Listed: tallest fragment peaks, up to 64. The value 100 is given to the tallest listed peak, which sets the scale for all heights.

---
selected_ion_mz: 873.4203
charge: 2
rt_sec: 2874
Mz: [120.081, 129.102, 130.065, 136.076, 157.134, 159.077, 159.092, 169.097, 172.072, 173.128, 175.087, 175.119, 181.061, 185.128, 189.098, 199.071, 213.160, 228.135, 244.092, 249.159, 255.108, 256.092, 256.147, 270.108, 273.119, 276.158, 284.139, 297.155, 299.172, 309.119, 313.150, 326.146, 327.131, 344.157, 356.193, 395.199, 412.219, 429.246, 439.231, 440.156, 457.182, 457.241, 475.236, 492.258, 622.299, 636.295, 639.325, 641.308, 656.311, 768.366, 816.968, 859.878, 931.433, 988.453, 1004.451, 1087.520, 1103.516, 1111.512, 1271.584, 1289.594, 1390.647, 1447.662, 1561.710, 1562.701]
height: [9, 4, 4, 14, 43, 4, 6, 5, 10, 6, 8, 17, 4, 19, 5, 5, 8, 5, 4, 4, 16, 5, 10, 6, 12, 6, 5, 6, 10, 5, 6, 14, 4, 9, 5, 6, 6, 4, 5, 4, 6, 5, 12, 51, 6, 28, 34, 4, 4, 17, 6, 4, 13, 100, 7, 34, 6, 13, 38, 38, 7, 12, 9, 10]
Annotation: y1 (175.119), y4 (492.258), y5 (639.325), y6 (768.366), y7 (931.433), y8 (988.453), y9 (1087.520), y10 (1289.594), y11 (1390.647), y12 (1447.662), y13 (1561.710), b2 (185.128), b3 (299.172), b4 (356.193), b5 (457.241), y5-NH3 (622.299), y10-H2O (1271.584), y10-H2O^2 (636.295), b5-H2O (439.231), b6-H2O (641.308), a2 (157.134), a5 (429.246), internal-GT (159.077), internal-NG (172.072), internal-IN (228.135), internal-NGT-H2O (255.108), internal-NGT (273.119), imm F (120.081), imm Y (136.076), imm W (159.092), y13 13C (1562.701)
What it could be: {"AINGTW(+15.99)VGYEFPGYR": "75%"}

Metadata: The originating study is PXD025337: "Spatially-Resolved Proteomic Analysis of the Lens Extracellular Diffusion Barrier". The sample was prepared from Bos taurus. Experimental condition: material: lens cortex (laser capture microdissected). Protease used: trypsin. Acquired on Q Exactive Plus with HCD.